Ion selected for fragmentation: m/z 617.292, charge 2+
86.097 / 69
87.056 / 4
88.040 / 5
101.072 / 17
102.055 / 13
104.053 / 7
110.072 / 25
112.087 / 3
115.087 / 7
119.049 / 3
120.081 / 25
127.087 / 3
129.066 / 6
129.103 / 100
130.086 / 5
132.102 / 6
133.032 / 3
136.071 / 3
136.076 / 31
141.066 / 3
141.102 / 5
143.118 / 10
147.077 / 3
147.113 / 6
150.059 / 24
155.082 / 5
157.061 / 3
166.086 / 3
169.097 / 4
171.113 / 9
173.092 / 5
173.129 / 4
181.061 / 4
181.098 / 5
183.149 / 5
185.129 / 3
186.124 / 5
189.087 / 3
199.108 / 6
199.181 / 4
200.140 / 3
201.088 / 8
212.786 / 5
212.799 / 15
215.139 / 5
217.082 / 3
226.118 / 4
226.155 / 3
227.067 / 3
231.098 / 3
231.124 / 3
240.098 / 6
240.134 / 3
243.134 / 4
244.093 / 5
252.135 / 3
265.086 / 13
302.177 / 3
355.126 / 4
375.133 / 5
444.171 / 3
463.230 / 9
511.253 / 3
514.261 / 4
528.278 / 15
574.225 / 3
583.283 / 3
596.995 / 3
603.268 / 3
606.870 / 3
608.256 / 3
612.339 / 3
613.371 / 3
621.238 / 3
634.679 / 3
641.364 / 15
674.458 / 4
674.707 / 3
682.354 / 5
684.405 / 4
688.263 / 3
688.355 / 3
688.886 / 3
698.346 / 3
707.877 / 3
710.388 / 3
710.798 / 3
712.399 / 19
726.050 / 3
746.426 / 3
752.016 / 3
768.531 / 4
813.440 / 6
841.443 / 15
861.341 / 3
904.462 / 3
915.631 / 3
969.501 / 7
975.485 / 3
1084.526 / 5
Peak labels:
86.097: imm(L/I)
150.059: y1
712.399: b6
101.072: imm(Q)
841.443: b7
528.278: b4
641.364: b5
102.055: imm(E)
265.086: y2
104.053: imm(M)
969.501: b8
1084.526: b9
375.133: y3-H2O
88.040: imm(D)
684.405: a6
112.087: imm(R-NH3)
444.171: internal-AEQD
613.371: a5
511.253: b4-NH3
Shortlist:
1) REIEIAEQDM (confidence 90%)
Molecular formula: C50H84N14O20S
Monoisotopic mass: 1232.5707 Da
Backbone bonds with an ion: 6 of 9
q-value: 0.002
Protein: S-adenosylhomocysteine hydrolase-like protein 1 (AHCYL1, O43865)
Position in protein: 118-127
Neutral mass: 1232.569 Da

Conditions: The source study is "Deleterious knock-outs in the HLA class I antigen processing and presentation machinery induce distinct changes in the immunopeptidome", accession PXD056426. The sample derives from Homo sapiens. Sample details: strain: HAP1; material: cultured cells; extract: HLA class I immunopeptides (W6/32 immunoprecipitation). Take into account that no protease digestion was applied to these peptides. Instrument: Q Exactive HF (fragmentation by HCD).